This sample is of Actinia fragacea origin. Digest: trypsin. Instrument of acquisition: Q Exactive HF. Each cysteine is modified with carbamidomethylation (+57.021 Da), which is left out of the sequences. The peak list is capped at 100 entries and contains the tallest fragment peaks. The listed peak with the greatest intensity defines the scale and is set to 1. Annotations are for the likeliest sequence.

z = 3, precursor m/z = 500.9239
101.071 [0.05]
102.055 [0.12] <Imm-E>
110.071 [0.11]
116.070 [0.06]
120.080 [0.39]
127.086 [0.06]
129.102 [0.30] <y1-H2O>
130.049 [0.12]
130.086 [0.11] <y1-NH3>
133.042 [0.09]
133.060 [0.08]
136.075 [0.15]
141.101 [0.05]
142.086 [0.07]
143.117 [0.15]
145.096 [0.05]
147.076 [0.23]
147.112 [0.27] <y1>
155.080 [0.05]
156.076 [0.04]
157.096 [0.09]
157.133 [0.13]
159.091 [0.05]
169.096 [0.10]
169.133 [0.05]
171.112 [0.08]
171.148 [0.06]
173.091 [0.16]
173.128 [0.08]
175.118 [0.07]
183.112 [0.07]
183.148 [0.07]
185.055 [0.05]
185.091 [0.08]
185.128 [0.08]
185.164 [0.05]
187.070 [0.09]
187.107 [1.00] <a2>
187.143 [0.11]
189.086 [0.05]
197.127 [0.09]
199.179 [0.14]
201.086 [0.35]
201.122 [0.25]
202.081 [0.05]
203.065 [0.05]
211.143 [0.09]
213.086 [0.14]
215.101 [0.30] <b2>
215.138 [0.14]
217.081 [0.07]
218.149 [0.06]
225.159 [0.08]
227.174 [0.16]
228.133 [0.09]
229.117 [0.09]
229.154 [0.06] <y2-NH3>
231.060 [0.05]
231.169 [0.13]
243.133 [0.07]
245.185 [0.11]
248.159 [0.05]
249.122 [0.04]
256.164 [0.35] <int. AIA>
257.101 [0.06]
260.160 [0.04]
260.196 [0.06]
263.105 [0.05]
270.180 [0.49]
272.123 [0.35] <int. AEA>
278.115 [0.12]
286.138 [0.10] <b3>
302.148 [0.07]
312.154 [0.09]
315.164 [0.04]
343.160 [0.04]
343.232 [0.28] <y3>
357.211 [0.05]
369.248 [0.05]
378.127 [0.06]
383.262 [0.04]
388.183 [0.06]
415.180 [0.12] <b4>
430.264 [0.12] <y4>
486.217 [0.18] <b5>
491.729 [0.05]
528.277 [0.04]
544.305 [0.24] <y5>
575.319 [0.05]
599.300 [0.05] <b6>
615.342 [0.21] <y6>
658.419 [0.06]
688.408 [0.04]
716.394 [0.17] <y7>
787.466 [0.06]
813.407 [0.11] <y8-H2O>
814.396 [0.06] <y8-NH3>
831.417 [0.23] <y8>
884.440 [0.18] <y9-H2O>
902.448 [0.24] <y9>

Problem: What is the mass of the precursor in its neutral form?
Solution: Multiplying (m/z − 1.00728) by 3 gives a neutral mass of 1499.750 Da.

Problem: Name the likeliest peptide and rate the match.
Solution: DVAEAIADTANSPVK
Estimated probability: 0.99

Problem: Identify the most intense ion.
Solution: m/z: 187.107 | Ion: a2 | Description: the first 2 residues (DV), charge 1+, minus CO

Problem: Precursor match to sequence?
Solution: Calculated m/z: 500.9229; error: +2.1 ppm.

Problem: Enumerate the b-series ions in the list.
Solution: b2, b3, b4, b5 and b6.